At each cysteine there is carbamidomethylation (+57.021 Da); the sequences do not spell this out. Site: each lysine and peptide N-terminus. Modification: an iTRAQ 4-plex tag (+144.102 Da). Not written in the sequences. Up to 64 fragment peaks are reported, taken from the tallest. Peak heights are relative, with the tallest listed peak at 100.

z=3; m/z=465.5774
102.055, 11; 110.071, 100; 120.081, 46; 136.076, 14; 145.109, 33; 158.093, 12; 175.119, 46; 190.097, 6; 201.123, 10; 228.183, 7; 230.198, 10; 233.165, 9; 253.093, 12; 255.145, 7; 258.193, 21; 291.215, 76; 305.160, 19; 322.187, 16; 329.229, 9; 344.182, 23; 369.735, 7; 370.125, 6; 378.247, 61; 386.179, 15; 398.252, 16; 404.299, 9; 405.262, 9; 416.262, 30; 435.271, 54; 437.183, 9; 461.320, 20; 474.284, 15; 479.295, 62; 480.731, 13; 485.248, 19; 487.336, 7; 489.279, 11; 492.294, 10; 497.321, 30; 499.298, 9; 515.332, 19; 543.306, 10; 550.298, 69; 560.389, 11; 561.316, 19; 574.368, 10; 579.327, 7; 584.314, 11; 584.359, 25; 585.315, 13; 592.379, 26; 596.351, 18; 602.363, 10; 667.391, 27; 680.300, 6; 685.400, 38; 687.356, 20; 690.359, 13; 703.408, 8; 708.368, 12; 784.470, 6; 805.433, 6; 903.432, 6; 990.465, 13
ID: IFSSEHDIFR
Conf.: 0.99
Mods: only the fixed ones | Matched intensity: 47% | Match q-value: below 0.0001 | Protein match: Long-chain specific acyl-CoA dehydrogenase, mitochondrial (Acadl, P51174)
Assigned peaks:
102.055  E immonium
110.071  H immonium
120.081  F immonium
145.109  tag ion
158.093  y1-NH3
175.119  y1
230.198  a1
253.093  int. HD
258.193  b1
305.160  y2-NH3
322.187  y2
344.182  y5++
405.262  b2
435.271  y3
474.284  b3-H2O
480.731  b7++
492.294  b3
550.298  y4
561.316  b4-H2O
579.327  b4
687.356  y5
690.359  b5-H2O
708.368  b5
903.432  y7
990.465  y8

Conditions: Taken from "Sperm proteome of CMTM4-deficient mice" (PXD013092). Origin (species): Mus musculus. Experimental condition: material: sperm; itraq mix: Cmtm4 knockout and wild type. Enzyme used for proteolysis: trypsin. The data come from Q Exactive.